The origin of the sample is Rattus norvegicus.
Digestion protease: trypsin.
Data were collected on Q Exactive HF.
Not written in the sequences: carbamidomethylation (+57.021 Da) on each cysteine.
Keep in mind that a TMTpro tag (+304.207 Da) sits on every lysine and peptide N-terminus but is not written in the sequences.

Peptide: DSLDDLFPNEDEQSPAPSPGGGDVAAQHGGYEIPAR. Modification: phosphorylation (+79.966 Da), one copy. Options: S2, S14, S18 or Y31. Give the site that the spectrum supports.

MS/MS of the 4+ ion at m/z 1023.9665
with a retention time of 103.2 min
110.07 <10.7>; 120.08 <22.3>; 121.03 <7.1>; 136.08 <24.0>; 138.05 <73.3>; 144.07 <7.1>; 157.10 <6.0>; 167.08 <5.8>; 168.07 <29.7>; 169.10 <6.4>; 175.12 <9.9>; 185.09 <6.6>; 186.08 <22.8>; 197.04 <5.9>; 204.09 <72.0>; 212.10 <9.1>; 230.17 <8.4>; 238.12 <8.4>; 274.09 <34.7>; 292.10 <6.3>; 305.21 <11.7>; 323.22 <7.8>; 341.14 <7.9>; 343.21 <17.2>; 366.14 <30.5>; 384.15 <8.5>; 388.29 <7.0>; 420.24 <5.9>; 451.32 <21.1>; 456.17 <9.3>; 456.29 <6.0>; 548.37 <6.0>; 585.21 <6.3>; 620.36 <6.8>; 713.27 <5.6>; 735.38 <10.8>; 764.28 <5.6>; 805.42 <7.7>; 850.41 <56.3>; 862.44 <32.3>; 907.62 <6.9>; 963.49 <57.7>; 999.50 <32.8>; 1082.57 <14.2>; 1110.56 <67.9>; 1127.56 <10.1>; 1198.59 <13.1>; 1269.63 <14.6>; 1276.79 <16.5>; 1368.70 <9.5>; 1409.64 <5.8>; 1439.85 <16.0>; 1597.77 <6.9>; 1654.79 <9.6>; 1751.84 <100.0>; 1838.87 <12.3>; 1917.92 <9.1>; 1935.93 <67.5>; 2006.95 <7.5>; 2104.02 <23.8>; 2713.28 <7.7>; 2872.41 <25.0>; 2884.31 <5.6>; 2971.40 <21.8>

y(19) at 1838.87, y(20) at 1935.93 and y(22) at 2104.02 can be explained by S14 but not by S18. Judged by b(5) at 850.41, b(6) at 963.49 and b(7) at 1110.56, the fit is to S14 and not to S2. y(9) at 999.50, y(18) at 1751.84 and y(20) at 1935.93 will fit S14 but will not fit Y31. Modified at S14: DSLDDLFPNEDEQS(+79.97)PAPSPGGGDVAAQHGGYEIPAR.

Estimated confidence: confident
Fragment matches: 175.12 = y(1), 343.21 = y(3), 456.29 = y(4), 805.42 = y(7), 862.44 = y(8), 999.50 = y(9), 1127.56 = y(10), 1198.59 = y(11), 1269.63 = y(12), 1368.70 = y(13), 1597.77 = y(16), 1654.79 = y(17), 1751.84 = y(18), 1838.87 = y(19), 1935.93 = y(20), 2006.95 = y(21), 2104.02 = y(22), 420.24 = b(1), 620.36 = b(3), 735.38 = b(4), 850.41 = b(5), 963.49 = b(6), 1110.56 = b(7), 1917.92 = y(20)-H2O, 1082.57 = a(7), 157.10 = int PS-CO, 167.08 = int PS-H2O, 169.10 = int PA, 185.09 = int PS, 212.10 = int PN, 341.14 = int PNE, 384.15 = int PGGGD, 456.17 = int PNED, 585.21 = int PNEDE, 713.27 = int PNEDEQ, 110.07 = Imm-H, 120.08 = Imm-F, 136.08 = Imm-Y, 305.21 = cleaved tag